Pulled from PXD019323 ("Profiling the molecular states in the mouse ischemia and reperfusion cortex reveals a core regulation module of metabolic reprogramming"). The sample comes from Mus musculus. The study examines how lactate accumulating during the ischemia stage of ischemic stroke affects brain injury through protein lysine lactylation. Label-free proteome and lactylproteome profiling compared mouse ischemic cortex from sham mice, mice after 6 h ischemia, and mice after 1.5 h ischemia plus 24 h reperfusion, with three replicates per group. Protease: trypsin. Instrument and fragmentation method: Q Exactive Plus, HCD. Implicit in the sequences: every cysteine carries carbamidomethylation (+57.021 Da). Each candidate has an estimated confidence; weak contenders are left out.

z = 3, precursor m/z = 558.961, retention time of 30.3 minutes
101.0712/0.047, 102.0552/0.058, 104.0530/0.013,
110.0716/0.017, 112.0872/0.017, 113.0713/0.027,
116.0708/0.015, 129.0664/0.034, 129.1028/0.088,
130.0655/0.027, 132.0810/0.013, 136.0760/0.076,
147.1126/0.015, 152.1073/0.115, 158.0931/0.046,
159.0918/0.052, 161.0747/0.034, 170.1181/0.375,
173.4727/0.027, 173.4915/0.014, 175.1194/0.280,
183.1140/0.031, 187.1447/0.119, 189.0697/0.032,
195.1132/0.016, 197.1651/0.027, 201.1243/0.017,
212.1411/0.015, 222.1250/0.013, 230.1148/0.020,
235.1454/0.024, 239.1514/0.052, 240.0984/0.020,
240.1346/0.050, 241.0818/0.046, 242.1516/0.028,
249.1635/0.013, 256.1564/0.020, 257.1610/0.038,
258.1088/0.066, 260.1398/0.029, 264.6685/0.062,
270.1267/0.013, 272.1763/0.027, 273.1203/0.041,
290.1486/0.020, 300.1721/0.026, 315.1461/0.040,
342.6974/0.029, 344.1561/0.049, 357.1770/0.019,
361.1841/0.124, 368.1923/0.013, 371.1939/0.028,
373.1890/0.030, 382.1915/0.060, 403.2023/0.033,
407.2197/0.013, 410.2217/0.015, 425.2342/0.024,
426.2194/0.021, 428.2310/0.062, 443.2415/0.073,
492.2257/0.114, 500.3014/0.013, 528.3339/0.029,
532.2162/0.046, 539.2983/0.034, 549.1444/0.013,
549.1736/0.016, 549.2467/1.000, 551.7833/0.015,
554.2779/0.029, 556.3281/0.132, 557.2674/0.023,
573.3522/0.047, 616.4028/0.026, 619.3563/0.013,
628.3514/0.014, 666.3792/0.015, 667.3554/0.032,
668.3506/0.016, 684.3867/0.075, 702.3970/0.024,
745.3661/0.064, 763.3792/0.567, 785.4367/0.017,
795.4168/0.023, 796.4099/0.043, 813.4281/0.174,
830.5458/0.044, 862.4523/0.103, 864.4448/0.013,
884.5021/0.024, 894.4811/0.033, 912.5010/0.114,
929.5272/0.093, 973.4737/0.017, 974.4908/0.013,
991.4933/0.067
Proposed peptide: KQWLQEVK(hib)GMADR
Confidence in the match: probable, 90%
Modifications: hydroxyisobutyrylation on K8
Chemical formula: C73H119N21O22S
Matched intensity: 72%
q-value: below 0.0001
Source protein: Aspartate aminotransferase, mitochondrial (Got2, P05202)
Location: 338-350
Observed mass: 1673.861 Da
Residues the ladder does not order: K1-Q2
Annotated peaks: Imm-Q (101.0712) | Imm-E (102.0552) | Imm-M (104.0530) | Imm-R-17 (112.0872) | y_1-17 (158.0931) | Imm-W (159.0918) | int. GM-28 (161.0747) | y_1 (175.1194) | int. GM (189.0697) | b_3(2+) (222.1250) | int. QE-28 (230.1148) | b_2-18 (239.1514) | int. QE-18 (240.0984) | b_2-17 (240.1346) | int. LQ (242.1516) | b_2 (257.1610) | int. QE (258.1088) | int. WL-28 (272.1763) | y_2-17 (273.1203) | y_2 (290.1486) | int. WL (300.1721) | int. QW (315.1461) | b_5(2+) (342.6974) | y_3-17 (344.1561) | int. QEV (357.1770) | y_3 (361.1841) | int. LQE (371.1939) | y_6-18(2+) (373.1890) | y_6(2+) (382.1915) | int. K(hib)GM (403.2023) | b_6(2+) (407.2197) | b_3-18 (425.2342) | b_3-17 (426.2194) | int. QWL (428.2310) | b_3 (443.2415) | y_4 (492.2257) | a_4 (528.3339) | y_5-17 (532.2162) | b_4-17 (539.2983) | y_5 (549.2467) | b_4 (556.3281) | b_5-18 (666.3792) | b_5-17 (667.3554) | b_5 (684.3867) | y_6-18 (745.3661) | y_6 (763.3792) | a_6 (785.4367) | b_6-18 (795.4168) | b_6-17 (796.4099) | b_6 (813.4281) | y_7 (862.4523) | a_7 (884.5021) | b_7-18 (894.4811) | b_7 (912.5010) | y_8-18 (973.4737) | y_8 (991.4933)